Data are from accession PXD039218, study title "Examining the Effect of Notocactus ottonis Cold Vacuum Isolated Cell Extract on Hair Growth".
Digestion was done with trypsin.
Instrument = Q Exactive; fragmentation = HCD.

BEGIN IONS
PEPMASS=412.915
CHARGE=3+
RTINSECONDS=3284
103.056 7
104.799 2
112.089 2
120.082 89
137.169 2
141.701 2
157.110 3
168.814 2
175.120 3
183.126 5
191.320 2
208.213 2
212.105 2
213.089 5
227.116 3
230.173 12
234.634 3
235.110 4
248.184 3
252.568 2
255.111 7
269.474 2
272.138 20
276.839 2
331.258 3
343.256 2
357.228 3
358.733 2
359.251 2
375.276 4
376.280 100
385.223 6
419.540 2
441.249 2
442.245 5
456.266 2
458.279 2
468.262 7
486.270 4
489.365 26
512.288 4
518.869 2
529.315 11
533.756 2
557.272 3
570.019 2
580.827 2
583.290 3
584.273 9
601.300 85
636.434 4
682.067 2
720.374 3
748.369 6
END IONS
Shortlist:
1) RDLTDFLK(tmt) - near certain
Elemental formula: C53[13C]4H94N13[15N]O16 | Calculated mass: 1235.7077 Da | Matched intensity: 79% | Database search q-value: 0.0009 | Neutral mass: 1235.723 Da | Residues whose order the peaks leave open: R1-D2
Ions assigned: y_1+ (376.280) | y_2+ (489.365) | y_3+ (636.434) | b_2+ (272.138) | b_3+ (385.223) | b_4+ (486.270) | b_5+ (601.300) | b_6+ (748.369) | y_1-NH3+ (359.251) | b_2-NH3+ (255.111) | b_4-H2O+ (468.262) | b_4-H2O++ (234.634) | b_5-H2O+ (583.290) | b_5-NH3+ (584.273) | a_3+ (357.228) | a_4+ (458.279) | a_6+ (720.374) | Imm-R-NH3 (112.089) | Imm-F (120.082) | tag ion (230.173)